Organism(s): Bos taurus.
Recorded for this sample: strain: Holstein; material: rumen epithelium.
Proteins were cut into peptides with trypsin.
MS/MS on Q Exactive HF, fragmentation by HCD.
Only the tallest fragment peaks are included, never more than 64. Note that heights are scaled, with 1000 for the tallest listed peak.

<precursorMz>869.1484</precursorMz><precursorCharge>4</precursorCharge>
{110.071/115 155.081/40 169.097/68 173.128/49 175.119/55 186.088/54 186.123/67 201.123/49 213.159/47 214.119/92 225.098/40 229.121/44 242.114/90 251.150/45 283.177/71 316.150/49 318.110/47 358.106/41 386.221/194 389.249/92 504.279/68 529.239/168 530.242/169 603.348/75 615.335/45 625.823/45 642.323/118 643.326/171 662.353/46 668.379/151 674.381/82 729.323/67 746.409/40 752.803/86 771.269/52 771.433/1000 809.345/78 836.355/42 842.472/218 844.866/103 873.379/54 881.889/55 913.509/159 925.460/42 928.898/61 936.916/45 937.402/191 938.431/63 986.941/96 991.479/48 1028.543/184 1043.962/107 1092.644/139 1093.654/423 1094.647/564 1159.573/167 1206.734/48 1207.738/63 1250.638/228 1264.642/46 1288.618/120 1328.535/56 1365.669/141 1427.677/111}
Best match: N[+0.9840]HEEEMKEFSNQLAGQVNVEMDAAPAVDLTR [0.70]; else NHEEEMKEFSN[+0.9840]QLAGQVNVEMDAAPAVDLTR [0.15]
The doubt is over which residue is modified.
Protein: KRT15 protein (KRT15, Q17QL7) | Position in protein: 241-271 | Species: Bos taurus
Ions assigned (best match):
| m/z | ion |
|---|---|
| 110.071 | Imm-H |
| 169.097 | AP internal |
| 175.119 | y1 |
| 186.088 | GQ internal |
| 186.123 | y3-18^2 |
| 214.119 | VN internal |
| 225.098 | a2 |
| 318.110 | MDA internal |
| 386.221 | y7^2 |
| 389.249 | y3 |
| 504.279 | y4 |
| 603.348 | y5 |
| 674.381 | y6 |
| 729.323 | b19^3 |
| 752.803 | b12^2 |
| 771.269 | b6 |
| 771.433 | y7 |
| 809.345 | b13^2 |
| 836.355 | b14-17^2 |
| 842.472 | y8 |
| 844.866 | b14^2 |
| 873.379 | b15^2 |
| 913.509 | y9 |
| 928.898 | b16-17^2 |
| 937.402 | b16^2 |
| 986.941 | b17^2 |
| 1028.543 | y10 |
| 1043.962 | b18^2 |
| 1159.573 | y11 |
| 1288.618 | y12 |